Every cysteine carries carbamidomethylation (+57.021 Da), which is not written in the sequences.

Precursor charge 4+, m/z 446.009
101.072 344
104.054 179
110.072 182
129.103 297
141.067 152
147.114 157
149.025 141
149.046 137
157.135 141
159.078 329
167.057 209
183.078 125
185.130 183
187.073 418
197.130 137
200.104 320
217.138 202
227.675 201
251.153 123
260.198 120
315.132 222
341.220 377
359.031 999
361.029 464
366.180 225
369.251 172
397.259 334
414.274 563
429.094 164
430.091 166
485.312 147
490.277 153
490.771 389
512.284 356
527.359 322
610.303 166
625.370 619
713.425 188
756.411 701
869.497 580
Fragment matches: 147.114 [y1 +K], 260.198 [y2 +L], 397.259 [y3 +H], 512.284 [y4 +D], 625.370 [y5 +L], 756.411 [y6 +M], 869.497 [y7 +L], 414.274 [b4], 527.359 [b5 +L], 713.425 [b7 +AD], 129.103 [y1-H2O], 490.277 [y8-H2O 2+], 490.771 [y8-NH3 2+], 157.135 [AL-CO internal], 159.078 [AD-CO internal], 185.130 [AL internal], 187.073 [AD internal], 200.104 [AQ internal], 251.153 [HL internal], 315.132 [DAQ internal], 366.180 [LDH internal], 369.251 [ALLA internal], 101.072 [Imm-Q], 104.054 [Imm-M], 110.072 [Imm-H]
Top candidate: TKALLADAQLMLDHLK, near certain
Calculated monoisotopic mass: 1779.9917 Da; Cleavages seen: 10 of 15; Protein: Unconventional myosin-XVIIIa (MYO18A, Q92614); Position in protein: 1661-1676; Neutral mass: 1780.007 Da; Order not fixed by the main ion series: T1-L4, A6-D7, A8-Q9

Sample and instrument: Species sampled: Homo sapiens. Experimental condition: extract: whole proteome; method: triplex SILAC (light/medium/heavy), basic reversed-phase fractionation, Q Exactive; silac mix: light DMSO, medium lenalidomide 1 uM, heavy lenalidomide 10 uM; fraction: 20. The peptides come from proteins digested with trypsin. Peptides were fragmented with HCD.